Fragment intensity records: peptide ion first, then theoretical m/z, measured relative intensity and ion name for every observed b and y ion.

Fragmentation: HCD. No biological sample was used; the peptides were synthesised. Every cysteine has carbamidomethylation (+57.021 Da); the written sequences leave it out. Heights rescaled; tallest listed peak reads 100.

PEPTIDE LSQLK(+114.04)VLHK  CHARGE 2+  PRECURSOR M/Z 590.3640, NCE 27
mz = 147.113; y = 35; id = y(1)
mz = 201.123; y = 14; id = b(2)
mz = 284.172; y = 39; id = y(2)
mz = 329.182; y = 22; id = b(3)
mz = 397.256; y = 22; id = y(3)
mz = 426.277; y = 4; id = y(6)²⁺
mz = 442.266; y = 12; id = b(4)
mz = 490.306; y = 34; id = y(7)²⁺
mz = 496.324; y = 33; id = y(4)
mz = 517.311; y = 8; id = b(8)²⁺
mz = 533.822; y = 100; id = y(8)²⁺
mz = 684.404; y = 13; id = b(5)
mz = 738.462; y = 70; id = y(5)
mz = 783.472; y = 17; id = b(6)
mz = 851.546; y = 60; id = y(6)
mz = 896.556; y = 26; id = b(7)
mz = 979.605; y = 28; id = y(7)
mz = 1033.615; y = 25; id = b(8)
mz = 1066.637; y = 16; id = y(8)

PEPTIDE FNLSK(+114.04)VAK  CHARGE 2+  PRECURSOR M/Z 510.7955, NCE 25
mz = 147.113; y = 15; id = y(1)
mz = 218.150; y = 14; id = y(2)
mz = 262.119; y = 87; id = b(2)
mz = 317.218; y = 9; id = y(3)
mz = 375.203; y = 12; id = b(3)
mz = 380.240; y = 5; id = y(6)²⁺
mz = 437.261; y = 8; id = y(7)²⁺
mz = 559.356; y = 16; id = y(4)
mz = 646.388; y = 76; id = y(5)
mz = 704.373; y = 4; id = b(5)
mz = 759.472; y = 100; id = y(6)
mz = 803.441; y = 7; id = b(6)
mz = 873.515; y = 29; id = y(7)

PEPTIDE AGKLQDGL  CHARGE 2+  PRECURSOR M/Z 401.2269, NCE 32
mz = 129.066; y = 23; id = b(2)
mz = 132.102; y = 100; id = y(1)
mz = 189.123; y = 53; id = y(2)
mz = 249.655; y = 3; id = b(5)²⁺
mz = 257.161; y = 23; id = b(3)
mz = 304.150; y = 6; id = y(3)
mz = 307.169; y = 12; id = b(6)²⁺
mz = 370.245; y = 54; id = b(4)
mz = 432.209; y = 9; id = y(4)
mz = 498.303; y = 33; id = b(5)
mz = 545.293; y = 5; id = y(5)
mz = 613.330; y = 21; id = b(6)
mz = 670.352; y = 23; id = b(7)
mz = 673.388; y = 16; id = y(6)
mz = 730.409; y = 43; id = y(7)

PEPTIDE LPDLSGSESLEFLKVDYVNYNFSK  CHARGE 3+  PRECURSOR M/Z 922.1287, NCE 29
mz = 147.113; y = 13; id = y(1)
mz = 211.144; y = 18; id = b(2)
mz = 234.145; y = 27; id = y(2)
mz = 326.171; y = 100; id = b(3)
mz = 381.213; y = 20; id = y(3)
mz = 439.255; y = 25; id = b(4)
mz = 495.256; y = 24; id = y(4)
mz = 526.287; y = 15; id = b(5)
mz = 583.309; y = 4; id = b(6)
mz = 658.320; y = 18; id = y(5)
mz = 688.846; y = 22; id = y(11)²⁺
mz = 772.362; y = 33; id = y(6)
mz = 799.383; y = 7; id = b(8)
mz = 808.432; y = 9; id = b(15)²⁺
mz = 818.922; y = 7; id = y(13)²⁺
mz = 871.431; y = 22; id = y(7)
mz = 883.443; y = 7; id = y(14)²⁺
mz = 886.415; y = 11; id = b(9)
mz = 939.985; y = 5; id = y(15)²⁺
mz = 947.478; y = 4; id = b(17)²⁺
mz = 983.501; y = 15; id = y(16)²⁺
mz = 999.499; y = 5; id = b(10)
mz = 1034.494; y = 27; id = y(8)
mz = 1048.023; y = 7; id = y(17)²⁺
mz = 1054.033; y = 4; id = b(19)²⁺
mz = 1091.539; y = 11; id = y(18)²⁺
mz = 1120.050; y = 49; id = y(19)²⁺
mz = 1128.542; y = 24; id = b(11)
mz = 1149.521; y = 53; id = y(9)
mz = 1163.566; y = 84; id = y(20)²⁺
mz = 1192.586; y = 4; id = b(21)²⁺
mz = 1220.108; y = 31; id = y(21)²⁺
mz = 1248.589; y = 53; id = y(10)
mz = 1275.610; y = 20; id = b(12)
mz = 1277.621; y = 51; id = y(22)²⁺
mz = 1326.147; y = 15; id = y(23)²⁺
mz = 1376.684; y = 29; id = y(11)
mz = 1388.694; y = 9; id = b(13)
mz = 1489.769; y = 9; id = y(12)
mz = 1636.837; y = 5; id = y(13)
mz = 1765.880; y = 4; id = y(14)
mz = 1878.964; y = 4; id = y(15)

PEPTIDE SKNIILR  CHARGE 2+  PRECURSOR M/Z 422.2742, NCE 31
mz = 175.119; y = 13; id = y(1)
mz = 216.134; y = 21; id = b(2)
mz = 288.203; y = 7; id = y(2)
mz = 330.177; y = 7; id = b(3)
mz = 378.758; y = 8; id = y(6)²⁺
mz = 401.287; y = 21; id = y(3)
mz = 443.261; y = 2; id = b(4)
mz = 514.371; y = 27; id = y(4)
mz = 628.414; y = 100; id = y(5)

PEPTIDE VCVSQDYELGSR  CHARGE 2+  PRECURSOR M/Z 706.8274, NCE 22
mz = 175.119; y = 2; id = y(1)
mz = 260.106; y = 100; id = b(2)
mz = 262.151; y = 4; id = y(2)
mz = 319.172; y = 22; id = y(3)
mz = 359.175; y = 44; id = b(3)
mz = 432.257; y = 16; id = y(4)
mz = 446.207; y = 11; id = b(4)
mz = 561.299; y = 11; id = y(5)
mz = 574.265; y = 7; id = b(5)
mz = 577.278; y = 7; id = y(10)²⁺
mz = 657.293; y = 36; id = y(11)²⁺
mz = 689.292; y = 11; id = b(6)
mz = 724.362; y = 16; id = y(6)
mz = 839.389; y = 24; id = y(7)
mz = 852.356; y = 2; id = b(7)
mz = 967.448; y = 18; id = y(8)
mz = 981.398; y = 4; id = b(8)
mz = 1054.480; y = 87; id = y(9)
mz = 1094.482; y = 4; id = b(9)
mz = 1153.548; y = 73; id = y(10)

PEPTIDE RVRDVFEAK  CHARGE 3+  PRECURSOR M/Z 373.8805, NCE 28
mz = 147.113; y = 16; id = y(1)
mz = 206.643; y = 2; id = b(3)²⁺
mz = 218.150; y = 20; id = y(2)
mz = 264.156; y = 29; id = b(4)²⁺
mz = 313.690; y = 6; id = b(5)²⁺
mz = 347.193; y = 1; id = y(3)
mz = 387.224; y = 21; id = b(6)²⁺
mz = 451.746; y = 100; id = b(7)²⁺
mz = 487.264; y = 23; id = b(8)²⁺
mz = 494.261; y = 3; id = y(4)
mz = 593.329; y = 1; id = y(5)